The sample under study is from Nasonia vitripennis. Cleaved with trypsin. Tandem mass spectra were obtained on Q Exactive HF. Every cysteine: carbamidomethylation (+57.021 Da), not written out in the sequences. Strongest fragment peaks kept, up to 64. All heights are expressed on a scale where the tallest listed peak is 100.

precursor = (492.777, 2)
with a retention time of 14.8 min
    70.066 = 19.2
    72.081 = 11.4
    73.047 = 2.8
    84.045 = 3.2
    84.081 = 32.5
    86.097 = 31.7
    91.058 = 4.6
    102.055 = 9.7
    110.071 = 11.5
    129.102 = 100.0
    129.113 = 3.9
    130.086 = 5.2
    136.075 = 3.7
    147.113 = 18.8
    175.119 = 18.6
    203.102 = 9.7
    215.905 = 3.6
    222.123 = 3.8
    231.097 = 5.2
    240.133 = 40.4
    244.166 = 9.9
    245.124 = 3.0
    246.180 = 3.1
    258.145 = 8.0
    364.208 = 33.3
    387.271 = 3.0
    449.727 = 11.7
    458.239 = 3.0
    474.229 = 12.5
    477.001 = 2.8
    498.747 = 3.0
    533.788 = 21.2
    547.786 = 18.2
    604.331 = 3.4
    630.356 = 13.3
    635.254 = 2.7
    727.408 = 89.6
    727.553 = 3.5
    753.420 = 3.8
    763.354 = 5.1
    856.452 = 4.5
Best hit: KEPGGEIVR
Reliability: near certain
Modifications: none
Share of listed intensity explained: 54%
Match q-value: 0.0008
Protein: Fatty acid synthase (A0A7M7H896)
Neutral mass: 983.539 Da
Order not fixed by the main ion series: G4-E6, I7-V8
Fragment assignments:
mz,ion
175.119,y1
387.271,y3
630.356,y6
727.408,y7
364.208,y7++
856.452,y8
258.145,b2
240.133,b2-H2O
70.066,imm(P)
72.081,imm(V)
84.045,imm(E-H2O)
84.081,imm(K-NH3)
86.097,imm(L/I)
102.055,imm(E)
129.113,imm(R)